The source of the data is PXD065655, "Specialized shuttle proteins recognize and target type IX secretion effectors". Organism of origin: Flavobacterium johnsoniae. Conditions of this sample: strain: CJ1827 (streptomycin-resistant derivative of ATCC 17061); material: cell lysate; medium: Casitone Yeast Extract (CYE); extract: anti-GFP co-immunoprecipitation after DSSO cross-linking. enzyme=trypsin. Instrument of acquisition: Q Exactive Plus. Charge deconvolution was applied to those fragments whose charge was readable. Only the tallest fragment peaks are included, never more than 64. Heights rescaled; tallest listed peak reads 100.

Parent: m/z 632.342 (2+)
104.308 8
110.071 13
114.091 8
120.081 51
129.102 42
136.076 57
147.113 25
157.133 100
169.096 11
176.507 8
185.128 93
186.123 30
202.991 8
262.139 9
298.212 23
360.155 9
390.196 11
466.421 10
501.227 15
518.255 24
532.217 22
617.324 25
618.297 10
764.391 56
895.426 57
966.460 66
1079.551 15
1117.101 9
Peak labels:
y1 +K	147.113
y2 +D	262.139
y3 +Q	390.196
y4 +Q	518.255
y5 +V	617.324
y6 +F	764.391
y7 +M	895.426
y8 +A	966.460
y9 +I	1079.551
b2 +AI	185.128
b3 +I	298.212
y1-H2O	129.102
y4-NH3	501.227
a2	157.133
immonium F	120.081
Peptide call: AIIAMFVQQDK [99%]
Chemical formula: C57H94N14O16S; Share of listed intensity explained: 75%; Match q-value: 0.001; Protein match: WG containing repeat-containing protein (SAMN05444388_101841, A0A1M5HFM2); Precursor neutral mass: 1262.669 Da; Peptide ends: one end was not made by the enzyme